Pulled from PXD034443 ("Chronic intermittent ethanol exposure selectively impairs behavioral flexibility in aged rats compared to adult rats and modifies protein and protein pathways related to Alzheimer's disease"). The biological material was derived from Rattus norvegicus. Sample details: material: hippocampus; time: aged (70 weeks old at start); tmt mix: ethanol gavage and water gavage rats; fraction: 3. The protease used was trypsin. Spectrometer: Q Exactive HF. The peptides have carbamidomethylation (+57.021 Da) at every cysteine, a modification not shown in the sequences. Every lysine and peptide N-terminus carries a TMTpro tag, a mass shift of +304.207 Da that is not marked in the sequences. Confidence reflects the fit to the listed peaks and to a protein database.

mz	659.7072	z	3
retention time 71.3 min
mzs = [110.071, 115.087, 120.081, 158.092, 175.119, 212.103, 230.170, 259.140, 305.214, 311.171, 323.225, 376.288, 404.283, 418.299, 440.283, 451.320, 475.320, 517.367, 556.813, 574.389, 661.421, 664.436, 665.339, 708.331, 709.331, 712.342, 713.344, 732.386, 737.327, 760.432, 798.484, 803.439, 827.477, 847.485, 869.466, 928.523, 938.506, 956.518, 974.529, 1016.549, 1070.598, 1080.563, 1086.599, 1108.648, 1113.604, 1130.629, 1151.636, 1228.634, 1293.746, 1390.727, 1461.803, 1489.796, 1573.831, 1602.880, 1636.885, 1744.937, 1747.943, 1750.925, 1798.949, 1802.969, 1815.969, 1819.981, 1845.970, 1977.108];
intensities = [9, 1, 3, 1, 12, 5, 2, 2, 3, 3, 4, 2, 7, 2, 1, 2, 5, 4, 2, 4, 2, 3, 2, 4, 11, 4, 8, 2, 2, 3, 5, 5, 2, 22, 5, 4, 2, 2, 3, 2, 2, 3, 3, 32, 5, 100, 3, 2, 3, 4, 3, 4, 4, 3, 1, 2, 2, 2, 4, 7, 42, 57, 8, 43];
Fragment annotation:
175.119 y1 +R
798.484 y7
1108.648 y10 +PNV
1573.831 y15
404.283 b1 +V
475.320 b2 +A
574.389 b3 +V
661.421 b4 +S
869.466 b6 +AD(+21.98)
1080.563 b8 +PN
1390.727 b11 +VPN
1489.796 b12 +V
1602.880 b13 +I
158.092 y1-NH3
259.140 y2-NH3
1228.634 y11-NH3
376.288 a1
1461.803 a12
1977.108 parent
311.171 PNV internal
305.214 intact tag
Candidates, best first:
  VAVSADPNVPNVIVTR and a sodium ion in place of a proton (+21.982 Da), position not fixed by the fragments 0.90
Organism: Rattus norvegicus
Observed mass: 1976.100 Da